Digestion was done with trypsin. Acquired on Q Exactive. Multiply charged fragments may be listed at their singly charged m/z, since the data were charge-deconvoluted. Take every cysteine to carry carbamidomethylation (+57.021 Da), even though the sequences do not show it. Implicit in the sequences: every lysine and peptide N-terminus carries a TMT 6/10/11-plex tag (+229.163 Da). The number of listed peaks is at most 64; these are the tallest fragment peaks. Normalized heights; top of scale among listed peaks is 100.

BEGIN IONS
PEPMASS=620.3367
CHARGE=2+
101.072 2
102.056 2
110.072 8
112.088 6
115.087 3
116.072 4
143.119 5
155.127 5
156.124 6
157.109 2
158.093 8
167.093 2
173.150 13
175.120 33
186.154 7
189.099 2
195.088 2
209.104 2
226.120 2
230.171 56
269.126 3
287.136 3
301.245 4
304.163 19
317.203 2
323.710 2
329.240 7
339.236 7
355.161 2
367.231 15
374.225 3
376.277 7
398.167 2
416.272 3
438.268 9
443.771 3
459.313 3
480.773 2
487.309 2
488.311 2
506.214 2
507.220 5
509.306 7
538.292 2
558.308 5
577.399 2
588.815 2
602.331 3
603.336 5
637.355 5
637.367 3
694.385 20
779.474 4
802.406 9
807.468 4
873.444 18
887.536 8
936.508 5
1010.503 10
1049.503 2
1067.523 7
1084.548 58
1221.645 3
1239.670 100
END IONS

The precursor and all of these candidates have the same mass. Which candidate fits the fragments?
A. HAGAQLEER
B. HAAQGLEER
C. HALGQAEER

B; HAAQGLEER. Matched b and y ions: 9 for A, 11 for B and 8 for C.

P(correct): 0.99
What each peak is: 101.07 [imm(Q)], 102.06 [imm(E)], 110.07 [imm(H)], 112.09 [imm(R-NH3)], 157.11 [y1-H2O], 158.09 [y1-NH3], 175.12 [y1], 230.17 [whole tag], 287.14 [y2-NH3], 304.16 [y2], 339.24 [a1], 367.23 [b1], 438.27 [b2], 509.31 [b3], 637.37 [b4], 694.39 [b5], 779.47 [a6], 802.41 [y7], 807.47 [b6], 873.44 [y8], 936.51 [b7], 1239.67 [p]